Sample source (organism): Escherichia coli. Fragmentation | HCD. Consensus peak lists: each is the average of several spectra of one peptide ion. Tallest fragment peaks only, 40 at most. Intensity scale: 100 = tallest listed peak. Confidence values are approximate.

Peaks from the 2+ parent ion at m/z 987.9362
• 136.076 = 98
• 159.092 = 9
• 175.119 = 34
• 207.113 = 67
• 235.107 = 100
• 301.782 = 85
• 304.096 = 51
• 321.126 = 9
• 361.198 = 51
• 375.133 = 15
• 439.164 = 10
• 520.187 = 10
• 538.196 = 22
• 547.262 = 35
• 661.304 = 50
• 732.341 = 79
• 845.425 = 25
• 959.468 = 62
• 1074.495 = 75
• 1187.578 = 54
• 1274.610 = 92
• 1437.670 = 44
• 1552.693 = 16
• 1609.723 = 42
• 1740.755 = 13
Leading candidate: YAMGDYSLDNLANGEWR
Posterior probability: 99%
Modified residues: none; Elemental formula: C86H123N23O29S; Explained intensity: 91%; Protein's organism: Escherichia coli
Explained peaks: 136.076 is imm Y, 159.092 is imm W, 175.119 is y1, 207.113 is a2, 235.107 is b2, 304.096 is int MGD, 361.198 is y2, 375.133 is int AMGD, 520.187 is b5-H2O, 538.196 is b5, 547.262 is y4, 661.304 is y5, 732.341 is y6, 845.425 is y7, 959.468 is y8, 1074.495 is y9, 1187.578 is y10, 1274.610 is y11, 1437.670 is y12, 1552.693 is y13, 1609.723 is y14, 1740.755 is y15